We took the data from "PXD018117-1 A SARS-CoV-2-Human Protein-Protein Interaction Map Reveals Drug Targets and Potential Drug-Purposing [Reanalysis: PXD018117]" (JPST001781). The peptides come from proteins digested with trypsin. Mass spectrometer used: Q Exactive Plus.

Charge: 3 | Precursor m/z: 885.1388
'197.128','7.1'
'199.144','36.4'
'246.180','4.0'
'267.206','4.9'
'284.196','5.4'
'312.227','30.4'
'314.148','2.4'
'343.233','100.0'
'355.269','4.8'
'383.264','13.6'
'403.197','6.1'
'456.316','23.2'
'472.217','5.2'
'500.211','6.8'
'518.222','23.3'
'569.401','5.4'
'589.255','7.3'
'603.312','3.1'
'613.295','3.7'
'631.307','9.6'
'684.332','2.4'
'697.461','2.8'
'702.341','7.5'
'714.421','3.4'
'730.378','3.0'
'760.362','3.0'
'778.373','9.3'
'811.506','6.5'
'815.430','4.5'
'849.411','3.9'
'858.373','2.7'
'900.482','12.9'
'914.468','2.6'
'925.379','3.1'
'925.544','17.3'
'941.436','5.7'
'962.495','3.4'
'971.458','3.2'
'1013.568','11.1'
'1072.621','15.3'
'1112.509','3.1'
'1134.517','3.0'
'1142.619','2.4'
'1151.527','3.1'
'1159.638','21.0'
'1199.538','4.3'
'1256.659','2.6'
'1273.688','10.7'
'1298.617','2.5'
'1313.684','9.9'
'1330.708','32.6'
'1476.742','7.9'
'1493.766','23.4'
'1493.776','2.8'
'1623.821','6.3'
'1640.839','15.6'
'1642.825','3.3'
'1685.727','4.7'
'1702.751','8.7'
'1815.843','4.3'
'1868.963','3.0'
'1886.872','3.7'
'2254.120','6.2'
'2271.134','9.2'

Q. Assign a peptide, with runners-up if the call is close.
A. VVIAPSFADIFYGNSFNNQLLPVK (confidence 99%)

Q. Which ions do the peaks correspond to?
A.
- internal-PV, 197.128
- b2, 199.144
- y2, 246.180
- internal-VIA, 284.196
- b3, 312.227
- y3, 343.233
- a4, 355.269
- b4, 383.264
- internal-APSF, 403.197
- y4, 456.316
- internal-PSFAD, 518.222
- y5, 569.401
- internal-PSFADI, 631.307
- y6, 697.461
- b7, 714.421
- y7, 811.506
- b9, 900.482
- y8, 925.544
- b10, 1013.568
- y9, 1072.621
- b11-H2O, 1142.619
- y10, 1159.638
- y11-NH3, 1256.659
- y11, 1273.688
- y12-NH3, 1313.684
- y12, 1330.708
- b14-H2O, 1476.742
- y13, 1493.776
- y14-NH3, 1623.821
- y14, 1640.839
- y16, 1868.963
- y20-NH3, 2254.120
- y20, 2271.134